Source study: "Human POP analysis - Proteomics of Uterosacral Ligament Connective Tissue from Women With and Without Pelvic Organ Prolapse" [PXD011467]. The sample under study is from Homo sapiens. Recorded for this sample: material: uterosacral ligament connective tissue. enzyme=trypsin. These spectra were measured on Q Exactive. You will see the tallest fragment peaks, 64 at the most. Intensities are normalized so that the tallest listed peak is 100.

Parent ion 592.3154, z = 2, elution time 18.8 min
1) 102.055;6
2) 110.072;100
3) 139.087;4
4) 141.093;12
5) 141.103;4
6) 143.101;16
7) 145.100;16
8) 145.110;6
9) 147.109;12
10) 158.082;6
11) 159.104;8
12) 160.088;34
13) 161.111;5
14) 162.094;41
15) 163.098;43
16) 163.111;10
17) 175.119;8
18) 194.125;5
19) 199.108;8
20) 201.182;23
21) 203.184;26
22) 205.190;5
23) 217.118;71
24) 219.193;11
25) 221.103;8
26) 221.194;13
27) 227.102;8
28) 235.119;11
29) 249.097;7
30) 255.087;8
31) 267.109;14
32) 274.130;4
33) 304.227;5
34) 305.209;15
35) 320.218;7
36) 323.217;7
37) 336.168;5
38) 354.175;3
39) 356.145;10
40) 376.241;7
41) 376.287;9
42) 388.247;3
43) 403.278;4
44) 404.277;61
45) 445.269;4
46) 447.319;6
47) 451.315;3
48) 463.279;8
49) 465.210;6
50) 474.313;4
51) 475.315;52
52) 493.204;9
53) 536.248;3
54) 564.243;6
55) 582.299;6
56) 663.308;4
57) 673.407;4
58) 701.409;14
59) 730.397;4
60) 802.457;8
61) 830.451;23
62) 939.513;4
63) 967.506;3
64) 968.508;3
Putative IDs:
1. (itraq8)-VAPEEHPT (95%)
PTMs: an iTRAQ 8-plex tag on the N-terminus
Theoretical neutral mass: 1182.6188 Da
Error: -2.1 ppm
Matched intensity: 53%
Neutral mass: 1182.616 Da
Termini: one end was not made by the enzyme
Assigned peaks:
| m/z | ion |
|---|---|
| 217.118 | y2 +PT |
| 354.175 | y3 +H |
| 404.277 | b1 +(itraq8)-V |
| 475.315 | b2 +A |
| 701.409 | b4 +PE |
| 830.451 | b5 +E |
| 967.506 | b6 +H |
| 102.055 | y1-H2O |
| 199.108 | y2-H2O |
| 336.168 | y3-H2O |
| 465.210 | y4-H2O |
| 376.287 | a1 |
| 447.319 | a2 |
| 802.457 | a5 |
| 939.513 | a6 |
| 227.102 | PE internal |
| 235.119 | HP internal |
| 249.097 | EH-H2O internal |
| 267.109 | EH internal |
| 356.145 | PEE internal |
| 493.204 | PEEH internal |
| 110.072 | Imm-H |
| 305.209 | cleaved tag |
| 968.508 | b6 iso1 |